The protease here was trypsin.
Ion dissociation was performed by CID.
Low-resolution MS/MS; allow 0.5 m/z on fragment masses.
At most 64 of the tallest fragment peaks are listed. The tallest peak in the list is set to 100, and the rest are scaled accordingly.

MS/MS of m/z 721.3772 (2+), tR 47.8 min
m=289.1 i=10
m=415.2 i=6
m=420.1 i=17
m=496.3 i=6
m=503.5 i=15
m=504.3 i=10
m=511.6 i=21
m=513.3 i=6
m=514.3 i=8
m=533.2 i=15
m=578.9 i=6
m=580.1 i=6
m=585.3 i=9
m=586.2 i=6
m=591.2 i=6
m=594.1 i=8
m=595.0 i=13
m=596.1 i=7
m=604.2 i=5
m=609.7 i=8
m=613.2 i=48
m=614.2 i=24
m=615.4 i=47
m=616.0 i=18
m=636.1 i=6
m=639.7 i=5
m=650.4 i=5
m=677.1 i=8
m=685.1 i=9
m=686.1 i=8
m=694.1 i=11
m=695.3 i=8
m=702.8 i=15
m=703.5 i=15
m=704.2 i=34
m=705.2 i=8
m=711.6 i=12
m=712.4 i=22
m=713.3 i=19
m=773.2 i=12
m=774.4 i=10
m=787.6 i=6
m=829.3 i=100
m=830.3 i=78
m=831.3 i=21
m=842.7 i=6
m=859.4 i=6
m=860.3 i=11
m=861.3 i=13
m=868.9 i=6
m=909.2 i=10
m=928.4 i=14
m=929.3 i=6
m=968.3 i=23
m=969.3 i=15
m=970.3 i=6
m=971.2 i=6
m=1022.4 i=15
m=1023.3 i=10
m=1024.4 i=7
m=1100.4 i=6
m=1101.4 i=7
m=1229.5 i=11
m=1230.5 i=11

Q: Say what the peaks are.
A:
289.1 y2
415.2 y7^2+
420.1 y3
496.3 b5-18
514.3 b5
533.2 y4
585.3 a6
604.2 y5
613.2 b6
614.2 b6 isotope
615.4 y11^2+
712.4 precursor-18^2+
829.3 y7
909.2 b9
928.4 y8
929.3 y8 isotope
1022.4 b10
1023.3 b10 isotope
1100.4 y10
1229.5 y11

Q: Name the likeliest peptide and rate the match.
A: IVEGDVPQALMNR, probability 99%